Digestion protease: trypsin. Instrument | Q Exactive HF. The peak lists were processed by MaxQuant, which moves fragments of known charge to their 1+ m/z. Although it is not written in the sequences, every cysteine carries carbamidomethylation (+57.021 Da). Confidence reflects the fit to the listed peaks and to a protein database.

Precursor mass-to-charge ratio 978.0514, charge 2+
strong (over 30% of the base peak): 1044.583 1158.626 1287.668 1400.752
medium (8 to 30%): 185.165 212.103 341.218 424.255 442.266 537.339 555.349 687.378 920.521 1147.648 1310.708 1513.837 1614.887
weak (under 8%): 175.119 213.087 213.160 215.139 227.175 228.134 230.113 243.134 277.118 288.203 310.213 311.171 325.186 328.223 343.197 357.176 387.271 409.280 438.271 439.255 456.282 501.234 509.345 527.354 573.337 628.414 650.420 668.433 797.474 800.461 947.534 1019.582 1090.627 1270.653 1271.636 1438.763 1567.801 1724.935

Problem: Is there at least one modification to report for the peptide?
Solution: No modification to report.

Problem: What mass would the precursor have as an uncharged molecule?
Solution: Computed: 1954.088 Da. Method: (m/z − 1.00728) × 2.

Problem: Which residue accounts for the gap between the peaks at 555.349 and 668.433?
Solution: The two peaks differ by 113.084; this matches leucine or isoleucine (L/I), residue mass 113.084.

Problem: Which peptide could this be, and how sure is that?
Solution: LVQTIIENPFLNGEVIR 99%

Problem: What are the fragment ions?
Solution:
  175.119 y(1)
  185.165 a(2)
  212.103 int NP
  213.160 b(2)
  215.139 int TI
  227.175 int II
  228.134 int VQ
  230.113 int QT
  243.134 int IE
  288.203 y(2)
  310.213 int TII-H2O
  325.186 int QTI-H2O
  328.223 int TII
  341.218 b(3)
  343.197 int QTI
  357.176 int IEN
  387.271 y(3)
  424.255 b(4)-H2O
  442.266 b(4)
  456.282 int QTII
  527.354 a(5)
  537.339 b(5)-H2O
  555.349 b(5)
  573.337 y(5)
  650.420 b(6)-H2O
  668.433 b(6)
  687.378 y(6)
  797.474 b(7)
  800.461 y(7)
  947.534 y(8)
  1044.583 y(9)
  1158.626 y(10)
  1287.668 y(11)
  1400.752 y(12)
  1513.837 y(13)
  1614.887 y(14)
  1724.935 y(15)-H2O

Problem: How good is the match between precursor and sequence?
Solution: Calc. m/z 978.0517, error -0.3 ppm.

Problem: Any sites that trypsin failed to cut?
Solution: It has none.